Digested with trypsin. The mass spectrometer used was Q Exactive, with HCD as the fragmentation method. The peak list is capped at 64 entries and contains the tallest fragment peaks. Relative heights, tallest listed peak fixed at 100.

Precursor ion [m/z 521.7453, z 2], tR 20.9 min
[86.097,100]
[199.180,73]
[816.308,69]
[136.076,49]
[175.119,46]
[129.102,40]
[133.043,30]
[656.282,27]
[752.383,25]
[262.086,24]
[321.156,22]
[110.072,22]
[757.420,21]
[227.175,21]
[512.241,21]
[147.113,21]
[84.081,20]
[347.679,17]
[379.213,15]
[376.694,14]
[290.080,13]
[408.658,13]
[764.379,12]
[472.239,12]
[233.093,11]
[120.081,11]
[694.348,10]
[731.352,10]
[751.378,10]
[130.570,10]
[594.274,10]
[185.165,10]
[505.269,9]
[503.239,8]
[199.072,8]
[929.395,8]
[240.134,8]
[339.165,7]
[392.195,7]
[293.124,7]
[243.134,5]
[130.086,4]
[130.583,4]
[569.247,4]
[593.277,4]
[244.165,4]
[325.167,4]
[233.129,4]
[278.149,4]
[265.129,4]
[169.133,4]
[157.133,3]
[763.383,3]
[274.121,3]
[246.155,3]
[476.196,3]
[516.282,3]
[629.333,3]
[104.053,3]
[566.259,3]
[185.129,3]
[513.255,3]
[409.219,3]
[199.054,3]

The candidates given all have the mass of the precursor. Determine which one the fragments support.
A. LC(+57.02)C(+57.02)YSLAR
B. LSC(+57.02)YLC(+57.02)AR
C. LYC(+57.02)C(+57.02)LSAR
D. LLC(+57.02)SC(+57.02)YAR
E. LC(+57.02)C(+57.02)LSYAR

D = LLC(+57.02)SC(+57.02)YAR. Series b and y, matched ions: 4 for A, 3 for B, 3 for C, 9 for D and 5 for E.

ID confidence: 99%
Explained peaks: L/I immonium at 86.097, C(cam) immonium at 133.043, Y immonium at 136.076, y1 at 175.119, a2 at 199.180, b2 at 227.175, y2 at 246.155, int. LC(+57.02) at 274.121, y3-NH3 at 392.195, y6(2+) at 408.658, y3 at 409.219, y4 at 569.247, y5 at 656.282, y6 at 816.308, y7 at 929.395